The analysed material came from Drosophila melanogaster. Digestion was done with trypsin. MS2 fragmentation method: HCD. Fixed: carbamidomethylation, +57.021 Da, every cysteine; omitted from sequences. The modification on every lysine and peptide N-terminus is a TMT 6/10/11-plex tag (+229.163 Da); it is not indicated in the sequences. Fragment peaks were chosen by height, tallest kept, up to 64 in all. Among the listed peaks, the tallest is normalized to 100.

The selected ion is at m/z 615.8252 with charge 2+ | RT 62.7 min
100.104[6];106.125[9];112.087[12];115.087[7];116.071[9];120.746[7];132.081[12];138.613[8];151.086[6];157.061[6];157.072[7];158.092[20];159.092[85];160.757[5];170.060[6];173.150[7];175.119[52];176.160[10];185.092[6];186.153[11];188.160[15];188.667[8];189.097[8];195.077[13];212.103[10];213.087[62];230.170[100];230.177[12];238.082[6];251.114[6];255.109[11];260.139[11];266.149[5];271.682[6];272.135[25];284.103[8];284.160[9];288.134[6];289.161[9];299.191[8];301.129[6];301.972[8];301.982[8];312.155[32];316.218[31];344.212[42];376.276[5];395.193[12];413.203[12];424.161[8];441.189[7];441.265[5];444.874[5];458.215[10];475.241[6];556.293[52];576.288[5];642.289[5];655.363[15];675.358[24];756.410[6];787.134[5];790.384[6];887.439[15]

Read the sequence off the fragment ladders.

The precursor ion at m/z 615.8252 carries charge 2+, so its neutral mass is 1229.636 Da.

y ions read from the C-terminal end; the starting point is water plus a proton (19.018):
y1 175.119: +156.101 = R
y2 289.161: +114.042 = N
y3 475.241: +186.080 = W
y4 576.288: +101.047 = T
y5 675.358: +99.070 = V
y6 790.384: +115.026 = D
y7 887.439: +97.055 = P
How far from the last y ion to MH+? 343.20 = N with the terminal +229.16

b ions, from the N-terminus, starting at a proton (1.007):
b1 344.212: +343.205 = N with the terminal +229.16
b2 441.265: +97.053 = P
b3 556.293: +115.028 = D
b4 655.363: +99.070 = V
b5 756.410: +101.047 = T
MH+ minus water minus the last b ion: 456.22 = a gap, left open

The sequence assigned to this spectrum is NPDVTWNR, and its computed mass is 1229.636 Da.

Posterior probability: 99%
Assignments:
mz,ion
112.087,R-NH3 immonium
158.092,y1-NH3+
159.092,W immonium
175.119,y1+
185.092,internal PD-CO
213.087,internal PD
230.170,intact tag
260.139,internal TW-CO
272.135,y2-NH3+
288.134,internal TW
289.161,y2+
301.129,internal WN
312.155,internal PDV
316.218,a1+
344.212,b1+
413.203,internal PDVT
441.265,b2+
458.215,y3-NH3+
475.241,y3+
556.293,b3+
576.288,y4+
655.363,b4+
675.358,y5+
756.410,b5+
790.384,y6+
887.439,y7+